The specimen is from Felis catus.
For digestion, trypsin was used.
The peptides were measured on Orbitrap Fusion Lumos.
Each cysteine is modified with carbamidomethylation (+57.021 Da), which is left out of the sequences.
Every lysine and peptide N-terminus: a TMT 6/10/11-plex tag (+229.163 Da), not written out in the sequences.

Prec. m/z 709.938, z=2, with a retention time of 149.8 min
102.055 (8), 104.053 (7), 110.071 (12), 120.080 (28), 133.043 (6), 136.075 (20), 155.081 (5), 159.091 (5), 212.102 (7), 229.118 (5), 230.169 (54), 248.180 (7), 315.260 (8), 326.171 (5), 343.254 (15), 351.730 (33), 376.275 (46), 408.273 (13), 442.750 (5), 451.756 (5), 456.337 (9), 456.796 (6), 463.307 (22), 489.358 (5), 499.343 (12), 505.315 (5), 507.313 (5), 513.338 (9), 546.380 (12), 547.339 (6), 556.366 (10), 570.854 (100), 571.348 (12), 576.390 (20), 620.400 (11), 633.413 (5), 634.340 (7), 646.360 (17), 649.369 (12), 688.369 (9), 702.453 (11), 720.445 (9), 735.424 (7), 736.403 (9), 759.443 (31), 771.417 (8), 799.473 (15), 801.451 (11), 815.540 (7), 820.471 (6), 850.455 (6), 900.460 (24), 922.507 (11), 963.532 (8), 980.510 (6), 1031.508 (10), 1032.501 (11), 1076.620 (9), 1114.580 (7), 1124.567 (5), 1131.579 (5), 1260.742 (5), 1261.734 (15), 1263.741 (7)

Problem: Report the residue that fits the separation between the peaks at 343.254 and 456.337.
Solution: With a residue mass of 113.084, leucine or isoleucine (L/I) matches the gap of 113.083.

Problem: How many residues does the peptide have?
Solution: 8 residues.

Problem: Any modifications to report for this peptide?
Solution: No, none.

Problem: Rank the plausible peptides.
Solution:
1. ILLDDLMK - secure

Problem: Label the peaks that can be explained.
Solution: [(104.053, "imm M"), (230.169, "tag ion"), (315.260, "a1+"), (343.254, "b1+"), (376.275, "y1+"), (456.337, "b2+"), (507.313, "y2+"), (620.400, "y3+"), (735.424, "y4+"), (799.473, "b5+"), (850.455, "y5+"), (963.532, "y6+"), (1076.620, "y7+")]

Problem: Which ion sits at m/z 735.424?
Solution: mz=735.424; ion=y4+; description=the last 4 residues (DLMK), charge 1+

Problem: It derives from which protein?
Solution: non-specific serine/threonine protein kinase (LRRK2, A0ABI7Z8W9), residues 1825 to 1832.

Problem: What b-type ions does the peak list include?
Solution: b1, b2 and b5.

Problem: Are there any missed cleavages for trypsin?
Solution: None present.